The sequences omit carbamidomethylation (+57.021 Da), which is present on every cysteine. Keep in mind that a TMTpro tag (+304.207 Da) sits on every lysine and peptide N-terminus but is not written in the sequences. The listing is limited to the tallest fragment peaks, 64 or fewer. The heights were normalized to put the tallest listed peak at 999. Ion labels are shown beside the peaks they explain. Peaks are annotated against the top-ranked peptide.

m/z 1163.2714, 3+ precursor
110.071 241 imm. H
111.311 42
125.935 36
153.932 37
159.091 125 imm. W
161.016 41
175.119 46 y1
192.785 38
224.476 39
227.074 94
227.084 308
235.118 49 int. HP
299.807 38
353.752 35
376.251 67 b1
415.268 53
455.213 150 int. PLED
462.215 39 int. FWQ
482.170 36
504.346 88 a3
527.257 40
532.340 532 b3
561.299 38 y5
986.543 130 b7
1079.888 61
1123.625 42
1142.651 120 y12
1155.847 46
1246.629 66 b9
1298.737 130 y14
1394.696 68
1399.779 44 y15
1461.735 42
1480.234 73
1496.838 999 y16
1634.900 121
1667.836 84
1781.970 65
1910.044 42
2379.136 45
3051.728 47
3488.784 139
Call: AGVPLEDMEFWQFHPTGVAGAGVLITEGVR - probable, 90%
PTMs: only the fixed ones; Calculated monoisotopic mass: 3486.7931 Da; Mass error: -0.2 ppm; Share of listed intensity explained: 63%; Bonds covered: 10 of 29; Order taken from the database: G2-V3, P4-D7, M8-E9, F10-H14, G17-V18, A19-I25, T26-V29

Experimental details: Peptides were produced with trypsin as the protease. Analysis was carried out on Orbitrap Exploris 480. The peak lists were processed by MaxQuant, which moves fragments of known charge to their 1+ m/z.